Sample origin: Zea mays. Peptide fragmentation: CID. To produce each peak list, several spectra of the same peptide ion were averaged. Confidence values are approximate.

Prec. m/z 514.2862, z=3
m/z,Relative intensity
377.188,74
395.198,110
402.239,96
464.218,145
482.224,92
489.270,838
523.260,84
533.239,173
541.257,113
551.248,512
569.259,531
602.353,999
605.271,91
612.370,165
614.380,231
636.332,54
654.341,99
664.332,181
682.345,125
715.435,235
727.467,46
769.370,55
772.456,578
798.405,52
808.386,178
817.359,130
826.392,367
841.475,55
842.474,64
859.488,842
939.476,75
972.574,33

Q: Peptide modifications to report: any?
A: No modifications to list.

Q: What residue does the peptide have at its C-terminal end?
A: Arginine, symbol R.

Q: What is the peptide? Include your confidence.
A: HASVSSISGLLSNLR (prob. 99%)

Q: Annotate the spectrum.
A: y3 +NLR (402.239) | y4 +S (489.270) | y5 +L (602.353) | y6 +L (715.435) | y7 +G (772.456) | y8 +S (859.488) | y9 +I (972.574) | b4 (395.198) | b5 +S (482.224) | b6 +S (569.259) | b7 +I (682.345) | b8 +S (769.370) | b9 +G (826.392) | b10 +L (939.476) | y8-H2O (841.475) | b4-H2O (377.188) | b5-H2O (464.218) | b6-H2O (551.248) | b7-H2O (664.332) | b9-H2O (808.386) | a6 (541.257) | a7 (654.341) | a9 (798.405)

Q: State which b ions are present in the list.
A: b4, b5, b6, b7, b8, b9 and b10.